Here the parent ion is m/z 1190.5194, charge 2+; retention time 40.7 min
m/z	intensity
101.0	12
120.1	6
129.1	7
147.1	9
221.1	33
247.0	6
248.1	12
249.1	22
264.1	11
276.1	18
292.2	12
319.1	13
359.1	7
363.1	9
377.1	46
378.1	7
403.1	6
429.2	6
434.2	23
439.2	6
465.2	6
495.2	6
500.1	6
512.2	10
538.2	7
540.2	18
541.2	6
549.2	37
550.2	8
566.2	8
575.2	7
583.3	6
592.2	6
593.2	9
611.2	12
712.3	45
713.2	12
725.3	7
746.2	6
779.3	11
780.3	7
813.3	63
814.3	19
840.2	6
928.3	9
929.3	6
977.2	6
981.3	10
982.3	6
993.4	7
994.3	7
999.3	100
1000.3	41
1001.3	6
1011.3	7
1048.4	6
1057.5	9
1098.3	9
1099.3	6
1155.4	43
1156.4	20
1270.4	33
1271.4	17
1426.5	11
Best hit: YGAAM[+15.9949]VVMAFDEEGQATETDTK
Est. probability: 0.50
Other candidates: YGAAMVVM[+15.9949]AFDEEGQATETDTK (0.40)
Same sequence; the site is what is uncertain.
Species: Homo sapiens | Observed mass: 2379.024 Da
Interpreted peaks (best match):
m/z 221.1: b2
m/z 248.1: y2
m/z 292.2: b3
m/z 264.1: a3
m/z 593.2: y5
m/z 1057.5: b10
m/z 147.1: y1
m/z 363.1: y3 or b4
m/z 129.1: y1-H2O
m/z 575.2: y5-H2O
m/z 592.2: b6-NH3
m/z 120.1: immonium F

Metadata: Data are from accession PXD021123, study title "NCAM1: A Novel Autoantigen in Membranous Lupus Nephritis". Species of origin: Homo sapiens. Recorded for this sample: material: frozen kidney biopsy tissue; extract: IgG co-immunoprecipitation (protein G beads). Digestion protease: trypsin. Run on Orbitrap Fusion Lumos. Fragments were measured at unit resolution, so match them within 0.5 m/z.